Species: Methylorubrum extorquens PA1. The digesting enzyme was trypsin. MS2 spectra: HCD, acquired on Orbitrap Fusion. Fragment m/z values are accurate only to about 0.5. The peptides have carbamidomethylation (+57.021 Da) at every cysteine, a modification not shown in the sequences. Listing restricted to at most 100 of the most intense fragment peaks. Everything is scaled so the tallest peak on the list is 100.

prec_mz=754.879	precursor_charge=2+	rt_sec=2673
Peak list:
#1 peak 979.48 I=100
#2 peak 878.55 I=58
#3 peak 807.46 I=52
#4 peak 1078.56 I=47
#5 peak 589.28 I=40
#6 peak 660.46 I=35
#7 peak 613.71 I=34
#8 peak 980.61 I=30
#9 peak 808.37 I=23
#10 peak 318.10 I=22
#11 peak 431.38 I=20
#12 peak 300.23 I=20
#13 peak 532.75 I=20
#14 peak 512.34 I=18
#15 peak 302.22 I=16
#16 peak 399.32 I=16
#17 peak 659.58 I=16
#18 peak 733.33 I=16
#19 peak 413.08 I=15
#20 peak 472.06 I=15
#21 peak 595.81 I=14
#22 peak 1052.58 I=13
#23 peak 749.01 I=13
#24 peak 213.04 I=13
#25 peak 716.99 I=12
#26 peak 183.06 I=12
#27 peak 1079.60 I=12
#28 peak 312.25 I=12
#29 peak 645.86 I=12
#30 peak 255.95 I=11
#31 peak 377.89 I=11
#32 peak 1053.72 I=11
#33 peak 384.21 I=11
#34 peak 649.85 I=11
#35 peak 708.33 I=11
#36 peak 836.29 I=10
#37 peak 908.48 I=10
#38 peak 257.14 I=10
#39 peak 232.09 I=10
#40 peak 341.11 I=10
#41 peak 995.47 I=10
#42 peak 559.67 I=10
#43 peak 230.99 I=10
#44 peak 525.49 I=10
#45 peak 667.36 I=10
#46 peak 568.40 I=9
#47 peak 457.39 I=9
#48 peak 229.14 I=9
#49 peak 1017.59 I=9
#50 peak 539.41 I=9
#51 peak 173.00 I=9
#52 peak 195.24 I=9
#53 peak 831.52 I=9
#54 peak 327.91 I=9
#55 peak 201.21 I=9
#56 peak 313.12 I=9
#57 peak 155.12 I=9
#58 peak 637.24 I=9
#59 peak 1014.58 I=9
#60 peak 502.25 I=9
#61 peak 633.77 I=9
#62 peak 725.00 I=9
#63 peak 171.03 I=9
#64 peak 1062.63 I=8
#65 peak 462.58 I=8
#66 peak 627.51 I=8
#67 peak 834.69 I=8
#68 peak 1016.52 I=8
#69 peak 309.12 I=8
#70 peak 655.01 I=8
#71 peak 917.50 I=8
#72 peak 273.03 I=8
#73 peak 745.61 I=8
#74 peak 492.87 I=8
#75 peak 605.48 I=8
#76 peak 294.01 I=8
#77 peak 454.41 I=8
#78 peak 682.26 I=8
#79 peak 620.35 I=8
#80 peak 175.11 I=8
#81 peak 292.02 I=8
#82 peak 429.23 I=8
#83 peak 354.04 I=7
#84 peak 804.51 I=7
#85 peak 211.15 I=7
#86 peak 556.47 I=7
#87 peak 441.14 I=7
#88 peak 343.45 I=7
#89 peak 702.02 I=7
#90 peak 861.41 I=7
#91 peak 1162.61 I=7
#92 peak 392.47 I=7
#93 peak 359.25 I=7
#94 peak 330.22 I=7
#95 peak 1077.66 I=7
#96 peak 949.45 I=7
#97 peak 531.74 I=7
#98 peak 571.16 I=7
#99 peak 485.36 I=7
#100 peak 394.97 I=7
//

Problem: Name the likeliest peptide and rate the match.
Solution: LSETVTAFAGYHGR (99%)

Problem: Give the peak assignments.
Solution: y1 +R at 175.11, y2 +G at 232.09, y5 +GYH at 589.28, y6 +A at 660.46, y7 +F at 807.46, y8 +A at 878.55, y9 +T at 979.48, y10 +V at 1078.56, y12++ +ET at 655.01, b2 +LS at 201.21, b3 +E at 330.22, b4 +T at 431.38, y8-NH3 at 861.41, y11-NH3 at 1162.61, b2-H2O at 183.06, b3-H2O at 312.25, b5-H2O at 512.34, b8-H2O at 831.52, a3 at 302.22, y7 iso1 at 808.37, y9 iso1 at 980.61, y10 iso1 at 1079.60

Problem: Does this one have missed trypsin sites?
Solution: It has none.

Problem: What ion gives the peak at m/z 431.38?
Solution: m/z 431.38 represents b4, namely the first 4 residues (LSET), charge 1+.